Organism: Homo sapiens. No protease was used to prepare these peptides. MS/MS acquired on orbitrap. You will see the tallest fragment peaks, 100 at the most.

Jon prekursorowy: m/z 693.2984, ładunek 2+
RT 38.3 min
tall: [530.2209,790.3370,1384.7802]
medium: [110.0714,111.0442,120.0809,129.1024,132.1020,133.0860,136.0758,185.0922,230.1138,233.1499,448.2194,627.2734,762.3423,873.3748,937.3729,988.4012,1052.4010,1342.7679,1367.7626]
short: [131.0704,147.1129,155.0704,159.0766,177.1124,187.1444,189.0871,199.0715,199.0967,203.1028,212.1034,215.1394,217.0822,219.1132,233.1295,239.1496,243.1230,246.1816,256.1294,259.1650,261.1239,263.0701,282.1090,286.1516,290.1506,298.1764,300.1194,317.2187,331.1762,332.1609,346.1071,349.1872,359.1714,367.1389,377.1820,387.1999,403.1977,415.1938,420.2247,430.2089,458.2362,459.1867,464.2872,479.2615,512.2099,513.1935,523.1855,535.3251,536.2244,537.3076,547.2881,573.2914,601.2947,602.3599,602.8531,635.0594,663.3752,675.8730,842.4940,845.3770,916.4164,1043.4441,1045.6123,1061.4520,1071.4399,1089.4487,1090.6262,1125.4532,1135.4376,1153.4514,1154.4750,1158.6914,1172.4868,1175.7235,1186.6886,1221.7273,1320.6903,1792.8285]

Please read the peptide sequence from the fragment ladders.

At charge 2+, a precursor m/z of 693.2984 gives a neutral mass of 1384.582 Da.

b ions, from the N-terminus, starting at a proton (1.007):
b2 286.1516: +285.1443 = maybe E + R, or V + W; order not shown
b3 415.1938: +129.0422 = E
b4 530.2209: +115.0271 = D
b5 627.2734: +97.0525 = P
b6 790.3370: +163.0636 = Y
b7 937.3729: +147.0359 = M(+15.99)
b8 1052.4010: +115.0281 = D
b9 1153.4514: +101.0504 = T
Delta mass, final b ion to full peptide (MH+ minus water): 214.13 = maybe L/I + T; order not shown

Sequence with mass gaps: <285.1443>EDPYM(ox)DT<214.13>.

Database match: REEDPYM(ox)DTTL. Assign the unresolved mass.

Gap 285.1443 -> RE (285.144)
Gap 214.13 -> TL (214.132)
Calculated mass 1384.582 Da; observed 1384.582 Da.

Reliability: 99%
Peak annotations:
- 132.1020: y1
- 136.0758: imm. Y
- 215.1394: y2-H2O
- 233.1499: y2
- 286.1516: b2
- 387.1999: a3
- 415.1938: b3
- 512.2099: b4-H2O
- 513.1935: b4-NH3
- 523.1855: int(DPYM(ox))
- 530.2209: b4
- 627.2734: b5
- 762.3423: a6
- 790.3370: b6
- 873.3748: b7-CH4SO
- 937.3729: b7
- 988.4012: b8-CH4SO
- 1052.4010: b8
- 1089.4487: b9-CH4SO
- 1125.4532: a9
- 1135.4376: b9-H2O
- 1153.4514: b9